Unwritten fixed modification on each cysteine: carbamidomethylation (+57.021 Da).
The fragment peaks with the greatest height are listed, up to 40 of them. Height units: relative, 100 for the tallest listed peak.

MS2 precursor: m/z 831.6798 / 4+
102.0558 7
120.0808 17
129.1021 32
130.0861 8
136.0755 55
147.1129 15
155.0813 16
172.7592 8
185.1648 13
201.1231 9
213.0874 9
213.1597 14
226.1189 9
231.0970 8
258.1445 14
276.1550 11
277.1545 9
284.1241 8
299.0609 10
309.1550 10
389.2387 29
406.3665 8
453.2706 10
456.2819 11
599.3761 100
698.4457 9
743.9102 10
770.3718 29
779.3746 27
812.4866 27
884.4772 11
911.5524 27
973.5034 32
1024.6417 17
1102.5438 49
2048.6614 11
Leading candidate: VLKKDDIVIYESTVYPGATEEDCVPILEK (confidence 0.90)
Theoretical neutral mass: 3322.6894 Da | Mass error: +0.2 ppm | Share of listed intensity explained: 88% | Bond coverage: 12 of 28 | Precursor neutral mass: 3322.690 Da | Stretches of unproven order: V1-L2, K3-I7, Y10-Y15, P16-E20, D22-C23, P25-I26
Fragment annotation: 147.1129 -> y1+, 276.1550 -> y2+, 389.2387 -> y3+, 599.3761 -> y5+, 698.4457 -> y6+, 973.5034 -> y8+, 1102.5438 -> y9+, 779.3746 -> y14++, 213.1597 -> b2+, 812.4866 -> b7+, 911.5524 -> b8+, 456.2819 -> b8++, 1024.6417 -> b9+, 129.1021 -> y1-H2O+, 130.0861 -> y1-NH3+, 258.1445 -> y2-H2O+, 770.3718 -> y14-H2O++, 743.9102 -> b13-H2O++, 185.1648 -> a2+, 155.0813 -> int PG, 201.1231 -> int TV, 213.0874 -> int TE-H2O, 226.1189 -> int PGA, 231.0970 -> int TE, 277.1545 -> int IY, 453.2706 -> int PILE, 102.0558 -> Imm-E, 136.0755 -> Imm-Y

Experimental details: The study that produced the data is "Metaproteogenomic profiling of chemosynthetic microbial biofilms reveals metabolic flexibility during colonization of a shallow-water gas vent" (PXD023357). Proteins extracted in Laemmli buffer with DTT, sonication, 95 °C, then urea; SDS-PAGE in-gel tryptic digest; label-free nanoLC-MS/MS on C18 with Q Exactive HF, data-dependent top-20 HCD; X!Tandem search against metagenomes. Sample conditions: organism: microbial mat metagenome (Epsilon- and Gammaproteobacteria); material: filamentous microbial biofilm; setting: shallow-water marine gas vent, about 3 m depth; extract: total protein, Laemmli buffer and urea, in-gel trypsin digest; method: label-free nanoLC-MS/MS, C18, Q Exactive HF, data-dependent acquisition. Digestion protease: trypsin.